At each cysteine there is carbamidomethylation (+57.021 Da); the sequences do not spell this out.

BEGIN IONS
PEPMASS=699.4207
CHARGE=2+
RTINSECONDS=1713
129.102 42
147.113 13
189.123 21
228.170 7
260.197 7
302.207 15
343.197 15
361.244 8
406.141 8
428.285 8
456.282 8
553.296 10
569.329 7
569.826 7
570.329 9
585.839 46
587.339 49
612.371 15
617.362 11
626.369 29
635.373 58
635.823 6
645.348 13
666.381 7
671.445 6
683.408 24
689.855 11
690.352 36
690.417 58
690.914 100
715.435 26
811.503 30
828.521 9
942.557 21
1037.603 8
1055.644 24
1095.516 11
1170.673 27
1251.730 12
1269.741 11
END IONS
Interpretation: KVDLNLKPETIK [high]
PTMs: none; Backbone bonds with an ion: 10 of 11; Order not fixed by the main ion series: P8-E9
What each peak is:
mz,ion
129.10,y1-H2O
147.11,y1
228.17,b2
260.20,y2
343.20,b3
361.24,y3
428.29,a4
456.28,b4
553.30,b5-NH3
569.33,y5-H2O
569.83,b10++
570.33,b5
585.84,y10++
587.34,y5
617.36,b11-H2O++
626.37,b11++
635.37,y11++
666.38,b6-NH3
683.41,b6
690.42,precursor-H2O++
690.91,precursor-NH3++
715.44,y6
811.50,b7
828.52,y7
942.56,y8
1037.60,b9
1055.64,y9
1170.67,y10
1251.73,b11
1269.74,y11

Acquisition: Sample details: run type: standard. The method of fragmentation was HCD. No biological sample was used; the peptides were synthesised.